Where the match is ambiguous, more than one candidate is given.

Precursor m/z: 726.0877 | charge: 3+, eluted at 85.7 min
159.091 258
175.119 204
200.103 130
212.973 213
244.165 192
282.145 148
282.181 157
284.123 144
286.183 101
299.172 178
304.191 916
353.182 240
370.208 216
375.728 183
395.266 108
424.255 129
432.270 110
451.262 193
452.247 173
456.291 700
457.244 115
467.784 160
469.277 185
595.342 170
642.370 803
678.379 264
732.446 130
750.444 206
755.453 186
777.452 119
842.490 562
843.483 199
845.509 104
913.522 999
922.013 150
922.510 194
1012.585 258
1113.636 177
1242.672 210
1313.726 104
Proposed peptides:
1. QAVAVPLALAETVASLWPALR (almost certain)
Mods: none
Calculated monoisotopic mass: 2175.2416 Da
Precursor mass error: -0.1 ppm
Bond coverage: 15 of 20
Neutral mass: 2175.241 Da
Order not fixed by the main ion series: Q1-A2, P6-A8, P18-L20
Fragment matches:
159.091 258 Imm-W
175.119 204 y1
200.103 130 b2
212.973 213 unknown
244.165 192 unknown
282.145 148 b3-NH3
282.181 157 int. PLA
284.123 144 unknown
286.183 101 unknown
299.172 178 b3
304.191 916 unknown
353.182 240 b4-NH3
370.208 216 b4
375.728 183 unknown
395.266 108 int. PLAL
424.255 129 unknown
432.270 110 unknown
451.262 193 b5-H2O
452.247 173 b5-NH3
456.291 700 y4
457.244 115 unknown
467.784 160 unknown
469.277 185 b5
595.342 170 int. PLALAE
642.370 803 y5
678.379 264 unknown
732.446 130 b8-H2O
750.444 206 b8
755.453 186 y6
777.452 119 unknown
842.490 562 y7
843.483 199 unknown
845.509 104 b9-H2O
913.522 999 y8
922.013 150 unknown
922.510 194 unknown
1012.585 258 y9
1113.636 177 y10
1242.672 210 y11
1313.726 104 y12

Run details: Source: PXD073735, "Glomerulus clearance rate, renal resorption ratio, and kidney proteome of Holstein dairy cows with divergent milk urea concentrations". Derived from Bos taurus. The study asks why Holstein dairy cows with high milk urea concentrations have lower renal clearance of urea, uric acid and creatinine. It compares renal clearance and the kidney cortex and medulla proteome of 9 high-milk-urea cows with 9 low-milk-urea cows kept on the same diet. Experimental condition: strain: German Holstein; material: kidney cortex and medulla; medium: total mixed ration, 15% crude protein. The enzyme used for digestion was trypsin. These spectra were measured on Q Exactive HF.